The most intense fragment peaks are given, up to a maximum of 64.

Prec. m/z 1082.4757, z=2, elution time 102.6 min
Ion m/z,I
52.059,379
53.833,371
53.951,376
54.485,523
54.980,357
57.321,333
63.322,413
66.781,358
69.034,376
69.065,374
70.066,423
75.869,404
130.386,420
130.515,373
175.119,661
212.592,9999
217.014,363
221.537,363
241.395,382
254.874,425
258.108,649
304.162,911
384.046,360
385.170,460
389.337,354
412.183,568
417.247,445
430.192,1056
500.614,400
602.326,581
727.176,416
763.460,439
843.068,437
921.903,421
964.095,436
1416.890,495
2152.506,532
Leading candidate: TAGEAPDFHSTDM(ox)WNAIER - 0.90
Matched intensity: 17% | Residues whose order the peaks leave open: T1-A5, P6-W14, N15-A16
Annotation: P immonium = 70.066; y1 = 175.119; y2 = 304.162; b5-H2O = 412.183; y3 = 417.247; b5 = 430.192; y5 = 602.326

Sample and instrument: This one is from Cryptococcus neoformans VNI. Recorded for this sample: strain: clinical isolate 2807 (VNI); material: cytoplasmic protein extract of yeast cells; medium: minimal medium. The protease here was trypsin. MS/MS acquired on Q Exactive HF.